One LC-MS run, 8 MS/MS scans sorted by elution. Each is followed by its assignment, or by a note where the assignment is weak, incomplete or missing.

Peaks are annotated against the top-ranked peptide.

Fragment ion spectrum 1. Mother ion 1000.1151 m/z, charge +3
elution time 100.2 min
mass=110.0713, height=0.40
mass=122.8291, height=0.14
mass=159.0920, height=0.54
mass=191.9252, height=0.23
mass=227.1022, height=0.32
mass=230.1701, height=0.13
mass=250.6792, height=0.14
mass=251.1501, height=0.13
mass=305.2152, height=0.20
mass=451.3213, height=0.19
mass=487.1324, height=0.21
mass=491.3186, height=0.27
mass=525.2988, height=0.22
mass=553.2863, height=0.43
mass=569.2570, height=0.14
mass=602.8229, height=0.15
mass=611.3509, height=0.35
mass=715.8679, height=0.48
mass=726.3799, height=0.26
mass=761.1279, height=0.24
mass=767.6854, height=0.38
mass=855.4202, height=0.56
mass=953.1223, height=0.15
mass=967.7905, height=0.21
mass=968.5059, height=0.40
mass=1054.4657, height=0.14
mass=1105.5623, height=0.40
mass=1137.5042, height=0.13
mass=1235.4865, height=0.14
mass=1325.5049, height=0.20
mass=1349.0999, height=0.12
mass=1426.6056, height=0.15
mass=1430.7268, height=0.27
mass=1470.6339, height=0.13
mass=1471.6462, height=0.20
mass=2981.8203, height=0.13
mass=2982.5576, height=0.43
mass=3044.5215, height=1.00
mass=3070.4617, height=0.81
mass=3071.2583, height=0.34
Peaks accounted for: 451.3213 = y1 +K(tmtpro), 611.3509 = y2 +C(cam), 726.3799 = y3 +D, 855.4202 = y4 +E, 968.5059 = y5 +L, 1105.5623 = y6 +H, 553.2863 = y6 2+, 602.8229 = y7 2+ +V, 1430.7268 = y9 +PE, 715.8679 = y9 2+, 525.2988 = b2 +(tmtpro)-GY, 1054.4657 = b7-H3PO4, 1235.4865 = b8-H2O, 1470.6339 = b10-H3PO4, 227.1022 = int EP, 251.1501 = int HL, 110.0713 = Imm-H, 159.0920 = Imm-W, 305.2152 = whole tag, 1471.6462 = b10-H3PO4 13C
Rank 1: (tmtpro)-GYTS(ph)EDDTWEPEVHLEDC(cam)K(tmtpro)
Confidence: 0.70
Competing matches: (tmtpro)-GYT(ph)SEDDTWEPEVHLEDC(cam)K(tmtpro) - 0.30
Positional isomers that this scan does not fully resolve.
Protein's organism: Mus musculus

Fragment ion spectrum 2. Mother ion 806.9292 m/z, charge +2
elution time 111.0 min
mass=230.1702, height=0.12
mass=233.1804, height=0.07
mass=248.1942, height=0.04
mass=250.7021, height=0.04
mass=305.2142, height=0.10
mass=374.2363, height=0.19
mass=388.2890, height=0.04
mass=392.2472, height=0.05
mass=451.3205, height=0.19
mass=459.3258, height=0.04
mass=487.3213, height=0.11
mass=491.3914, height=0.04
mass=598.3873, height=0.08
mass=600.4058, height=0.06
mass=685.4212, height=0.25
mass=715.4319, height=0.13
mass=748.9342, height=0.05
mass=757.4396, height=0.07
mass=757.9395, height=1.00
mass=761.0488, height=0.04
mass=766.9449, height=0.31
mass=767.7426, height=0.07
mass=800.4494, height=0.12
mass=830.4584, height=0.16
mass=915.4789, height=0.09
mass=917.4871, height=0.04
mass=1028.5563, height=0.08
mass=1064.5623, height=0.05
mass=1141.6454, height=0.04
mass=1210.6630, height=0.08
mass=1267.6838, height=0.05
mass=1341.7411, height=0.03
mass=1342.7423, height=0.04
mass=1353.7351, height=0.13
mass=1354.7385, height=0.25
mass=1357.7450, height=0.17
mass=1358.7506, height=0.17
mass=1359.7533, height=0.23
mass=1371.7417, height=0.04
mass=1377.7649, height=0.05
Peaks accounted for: 451.3205 = y1 +K(tmtpro), 598.3873 = y2 +F, 685.4212 = y3 +S, 800.4494 = y4 +D, 915.4789 = y5 +D, 1028.5563 = y6 +L, 1141.6454 = y7 +I, 487.3213 = b2-H3PO4, 600.4058 = b3-H3PO4, 715.4319 = b4-H3PO4, 830.4584 = b5-H3PO4, 917.4871 = b6-H3PO4, 1064.5623 = b7-H3PO4, 757.9395 = p-H3PO4 2+, 305.2142 = whole tag
Rank 1: (tmtpro)-S(ph)ILDDSFK(tmtpro)
Confidence: 0.99
Competing matches: none
Theoretical neutral mass: 1611.8406 Da
Share of listed intensity explained: 51%
Protein's organism: Mus musculus

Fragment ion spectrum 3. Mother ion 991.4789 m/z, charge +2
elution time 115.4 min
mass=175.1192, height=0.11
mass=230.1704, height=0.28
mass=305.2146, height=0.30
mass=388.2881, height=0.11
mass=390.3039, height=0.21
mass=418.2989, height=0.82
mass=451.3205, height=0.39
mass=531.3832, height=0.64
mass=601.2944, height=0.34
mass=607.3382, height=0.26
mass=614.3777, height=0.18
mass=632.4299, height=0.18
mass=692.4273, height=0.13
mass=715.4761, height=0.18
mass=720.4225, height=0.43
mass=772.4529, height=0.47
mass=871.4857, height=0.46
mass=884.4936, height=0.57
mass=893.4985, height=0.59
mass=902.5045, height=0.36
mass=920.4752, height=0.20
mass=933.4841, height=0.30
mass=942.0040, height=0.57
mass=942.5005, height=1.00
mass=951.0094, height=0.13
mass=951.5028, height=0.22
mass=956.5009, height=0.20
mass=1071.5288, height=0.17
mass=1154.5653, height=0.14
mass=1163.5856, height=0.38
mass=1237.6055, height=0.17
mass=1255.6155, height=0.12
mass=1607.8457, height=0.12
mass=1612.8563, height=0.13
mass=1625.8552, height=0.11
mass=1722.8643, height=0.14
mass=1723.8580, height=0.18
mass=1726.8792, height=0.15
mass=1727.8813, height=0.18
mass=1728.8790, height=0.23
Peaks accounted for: 451.3205 = y1 +K(tmtpro), 614.3777 = y2 +Y, 772.4529 = y4 +GT, 418.2989 = b1 +(tmtpro)-L, 531.3832 = b2 +I, 632.4299 = b3 +T, 956.5009 = y6-H3PO4, 1071.5288 = y7-H3PO4, 390.3039 = a1, 305.2146 = whole tag
Rank 1: (tmtpro)-LITT(ph)DS(ph)DGTYK(tmtpro)
Confidence: 0.98
Competing matches: none
Theoretical neutral mass: 1980.9344 Da
Share of listed intensity explained: 30%

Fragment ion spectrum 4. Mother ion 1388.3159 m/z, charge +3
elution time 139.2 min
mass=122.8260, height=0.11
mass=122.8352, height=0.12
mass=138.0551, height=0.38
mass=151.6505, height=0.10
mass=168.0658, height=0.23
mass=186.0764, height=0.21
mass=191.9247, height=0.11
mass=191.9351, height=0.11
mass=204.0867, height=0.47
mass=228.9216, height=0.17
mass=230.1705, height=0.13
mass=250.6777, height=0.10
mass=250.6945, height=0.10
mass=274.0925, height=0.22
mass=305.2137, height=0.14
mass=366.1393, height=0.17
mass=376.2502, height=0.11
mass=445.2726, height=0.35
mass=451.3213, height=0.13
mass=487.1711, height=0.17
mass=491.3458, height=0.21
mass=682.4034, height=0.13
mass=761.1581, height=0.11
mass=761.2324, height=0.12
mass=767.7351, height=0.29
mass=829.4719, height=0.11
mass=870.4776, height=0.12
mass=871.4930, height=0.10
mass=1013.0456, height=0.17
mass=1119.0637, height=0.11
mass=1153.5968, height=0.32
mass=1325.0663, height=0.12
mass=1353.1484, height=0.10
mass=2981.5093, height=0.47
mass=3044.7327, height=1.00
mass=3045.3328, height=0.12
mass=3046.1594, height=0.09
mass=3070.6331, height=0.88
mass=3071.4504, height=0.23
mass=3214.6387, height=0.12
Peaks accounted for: 451.3213 = y1 +K(tmtpro), 682.4034 = y4 +SSG, 829.4719 = y5 +F, 870.4776 = y10 2+, 1013.0456 = y13 2+ +GLD, 376.2502 = b1 +(tmtpro)-A, 1153.5968 = y16-H3PO4 2+, 445.2726 = b2-H3PO4, 305.2137 = whole tag
Rank 1: (tmtpro)-AS(ph)PITNDGEDEFVPS(ph)DGLDK(tmtpro)DEYAFSSGK(tmtpro)
Confidence: 0.80
Competing matches: (tmtpro)-AS(ph)PIT(ph)NDGEDEFVPSDGLDK(tmtpro)DEYAFSSGK(tmtpro) - 0.05; something else - 0.15
Positional isomers that this scan does not fully resolve.
Protein's organism: Mus musculus

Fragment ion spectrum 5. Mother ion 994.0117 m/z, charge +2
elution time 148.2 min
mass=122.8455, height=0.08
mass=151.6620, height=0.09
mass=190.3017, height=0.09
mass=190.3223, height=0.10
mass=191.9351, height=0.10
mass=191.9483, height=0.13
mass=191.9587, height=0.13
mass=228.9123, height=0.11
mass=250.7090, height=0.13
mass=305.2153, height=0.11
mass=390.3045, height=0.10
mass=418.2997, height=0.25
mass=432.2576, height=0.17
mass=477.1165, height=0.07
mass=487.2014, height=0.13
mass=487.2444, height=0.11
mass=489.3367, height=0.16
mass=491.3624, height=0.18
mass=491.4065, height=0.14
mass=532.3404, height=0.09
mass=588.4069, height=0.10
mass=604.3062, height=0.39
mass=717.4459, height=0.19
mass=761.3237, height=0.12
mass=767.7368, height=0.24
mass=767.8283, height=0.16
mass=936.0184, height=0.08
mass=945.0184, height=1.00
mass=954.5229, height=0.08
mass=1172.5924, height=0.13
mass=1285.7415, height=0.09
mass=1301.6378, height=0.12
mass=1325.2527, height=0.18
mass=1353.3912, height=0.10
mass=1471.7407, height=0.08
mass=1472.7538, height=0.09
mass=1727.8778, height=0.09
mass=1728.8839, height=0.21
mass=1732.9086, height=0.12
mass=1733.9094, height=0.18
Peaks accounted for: 432.2576 = y4, 604.3062 = y6 +GD, 418.2997 = b1 +(tmtpro)-L, 489.3367 = b2 +A, 588.4069 = b3 +V, 717.4459 = b4 +E, 1172.5924 = y12-H3PO4, 1301.6378 = y13-H3PO4, 1471.7407 = y15-H3PO4, 1285.7415 = b10-H3PO4, 390.3045 = a1, 945.0184 = p-H3PO4 2+, 305.2153 = whole tag, 1472.7538 = y15-H3PO4 13C
Rank 1: (tmtpro)-LAVEALS(ph)SLDGDLSGR
Confidence: 0.55
Competing matches: (tmtpro)-LAVEALSS(ph)LDGDLSGR - 0.35
Positional isomers that this scan does not fully resolve.
Protein's organism: Mus musculus

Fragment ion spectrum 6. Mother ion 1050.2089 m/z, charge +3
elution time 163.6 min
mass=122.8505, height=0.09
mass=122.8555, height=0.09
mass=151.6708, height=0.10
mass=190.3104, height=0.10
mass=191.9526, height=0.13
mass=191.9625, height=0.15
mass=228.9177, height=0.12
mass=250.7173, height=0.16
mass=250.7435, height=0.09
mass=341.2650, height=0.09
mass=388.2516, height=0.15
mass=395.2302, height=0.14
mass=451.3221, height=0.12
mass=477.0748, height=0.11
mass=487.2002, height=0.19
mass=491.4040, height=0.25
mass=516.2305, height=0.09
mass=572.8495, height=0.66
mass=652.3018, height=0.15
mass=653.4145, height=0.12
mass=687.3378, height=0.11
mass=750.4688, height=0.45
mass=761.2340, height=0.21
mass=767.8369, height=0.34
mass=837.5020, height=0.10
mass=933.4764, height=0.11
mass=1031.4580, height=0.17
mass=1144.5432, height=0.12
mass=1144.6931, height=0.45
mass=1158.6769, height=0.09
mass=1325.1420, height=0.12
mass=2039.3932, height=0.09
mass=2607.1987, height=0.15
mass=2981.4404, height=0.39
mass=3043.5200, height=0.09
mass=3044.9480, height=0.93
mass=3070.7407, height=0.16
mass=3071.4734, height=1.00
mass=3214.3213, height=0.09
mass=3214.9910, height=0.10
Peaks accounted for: 451.3221 = y1 +K(tmtpro), 653.4145 = y3 +TT, 750.4688 = y4 +P, 837.5020 = y5 +S, 1144.6931 = y8 +PPL, 572.8495 = y8 2+, 1031.4580 = b6, 1144.5432 = b7 +L, 652.3018 = b3-H3PO4, 933.4764 = b6-H3PO4, 395.2302 = int SPPL
Rank 1: (tmtpro)-T(ph)PS(ph)PLALEDTVELSSPPLSPTTK(tmtpro)
Confidence: 0.90
Competing matches: none
Theoretical neutral mass: 3147.5890 Da
Share of listed intensity explained: 31%
Protein's organism: Mus musculus

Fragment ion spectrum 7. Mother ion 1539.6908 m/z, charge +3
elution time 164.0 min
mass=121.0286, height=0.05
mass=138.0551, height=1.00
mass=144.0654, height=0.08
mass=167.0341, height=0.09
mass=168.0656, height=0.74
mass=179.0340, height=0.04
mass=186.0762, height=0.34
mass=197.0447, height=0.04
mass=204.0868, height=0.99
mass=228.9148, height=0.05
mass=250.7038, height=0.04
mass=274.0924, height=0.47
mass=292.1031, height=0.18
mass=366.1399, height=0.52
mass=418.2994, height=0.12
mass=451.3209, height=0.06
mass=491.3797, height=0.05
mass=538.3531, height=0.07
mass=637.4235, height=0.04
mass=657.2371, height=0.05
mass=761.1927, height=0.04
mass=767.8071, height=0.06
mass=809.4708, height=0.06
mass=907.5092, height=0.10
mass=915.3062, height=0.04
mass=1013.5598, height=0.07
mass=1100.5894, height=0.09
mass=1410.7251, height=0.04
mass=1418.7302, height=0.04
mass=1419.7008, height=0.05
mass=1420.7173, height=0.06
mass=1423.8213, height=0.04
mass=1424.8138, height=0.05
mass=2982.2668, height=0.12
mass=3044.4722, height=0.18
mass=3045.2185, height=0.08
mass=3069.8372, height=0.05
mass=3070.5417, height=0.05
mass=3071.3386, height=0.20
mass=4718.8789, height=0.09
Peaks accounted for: 451.3209 = y1 +K(tmtpro), 538.3531 = y2 +S, 637.4235 = y3 +V, 809.4708 = y5 +GD, 1013.5598 = y7 +GF, 1100.5894 = y8 +S, 1423.8213 = y11 +PLL, 418.2994 = b1 +(tmtpro)-L, 1418.7302 = b11-H3PO4, 1424.8138 = y11 13C
Rank 1: (tmtpro)-LPQSGS(ph)QSSM(ox)IPS(ph)PPEDDEEEDNDEPLLSGFGDVSK(tmtpro)
Confidence: 0.25
Competing matches: (tmtpro)-LPQS(ph)GSQSSM(ox)IPS(ph)PPEDDEEEDNDEPLLSGFGDVSK(tmtpro) - 0.25; (tmtpro)-LPQSGSQS(ph)SM(ox)IPS(ph)PPEDDEEEDNDEPLLSGFGDVSK(tmtpro) - 0.20; (tmtpro)-LPQSGSQSS(ph)M(ox)IPS(ph)PPEDDEEEDNDEPLLSGFGDVSK(tmtpro) - 0.15
Positional isomers that this scan does not fully resolve.
Protein's organism: Mus musculus

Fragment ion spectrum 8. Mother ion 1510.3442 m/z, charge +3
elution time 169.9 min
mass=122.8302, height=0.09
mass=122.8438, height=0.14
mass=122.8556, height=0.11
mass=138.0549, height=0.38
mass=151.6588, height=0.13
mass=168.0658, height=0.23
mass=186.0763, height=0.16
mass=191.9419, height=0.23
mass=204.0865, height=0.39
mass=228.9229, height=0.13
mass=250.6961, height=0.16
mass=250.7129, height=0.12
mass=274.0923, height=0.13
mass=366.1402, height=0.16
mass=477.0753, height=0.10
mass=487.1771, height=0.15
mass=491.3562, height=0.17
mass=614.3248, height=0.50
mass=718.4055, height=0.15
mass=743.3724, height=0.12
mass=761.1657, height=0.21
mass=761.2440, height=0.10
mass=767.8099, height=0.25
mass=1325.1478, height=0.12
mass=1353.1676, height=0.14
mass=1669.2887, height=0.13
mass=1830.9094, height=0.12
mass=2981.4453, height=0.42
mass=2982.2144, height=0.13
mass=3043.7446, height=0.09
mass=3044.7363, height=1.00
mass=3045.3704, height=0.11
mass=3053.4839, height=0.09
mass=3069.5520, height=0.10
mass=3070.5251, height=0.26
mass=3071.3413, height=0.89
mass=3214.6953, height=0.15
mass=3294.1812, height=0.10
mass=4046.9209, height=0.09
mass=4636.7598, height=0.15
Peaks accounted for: 614.3248 = y6, 743.3724 = y7 +E, 1830.9094 = y17, 718.4055 = b5
Rank 1: (tmtpro)-DVAGAS(ph)WGNVSGEEEEEEDGPAVLVEQLTDSAMEPTGPSR
Confidence: 0.35
Competing matches: (tmtpro)-DVAGASWGNVSGEEEEEEDGPAVLVEQLTDS(ph)AMEPTGPSR - 0.10; (tmtpro)-DVAGASWGNVS(ph)GEEEEEEDGPAVLVEQLTDSAMEPTGPSR - 0.10; something else - 0.45
Positional isomers that this scan does not fully resolve.

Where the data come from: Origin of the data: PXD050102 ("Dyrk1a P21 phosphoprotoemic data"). The biological source of the sample is Mus musculus. The study characterises knock-in mice carrying a human autism-linked Dyrk1a frameshift mutation (I48K) and tests whether early chronic lithium treatment rescues their phenotypes. Whole-brain phospho-proteomes were compared between wild-type and mutant mice, vehicle- or lithium-treated, at postnatal day 21. Only two fraction runs are deposited, so each run likely holds several conditions. Recorded for this sample: material: whole brain; time: postnatal day 21; extract: phosphopeptide immunoaffinity enrichment. Proteolysis: trypsin. Mass spectrometer: Orbitrap Fusion. Fragmentation method: HCD.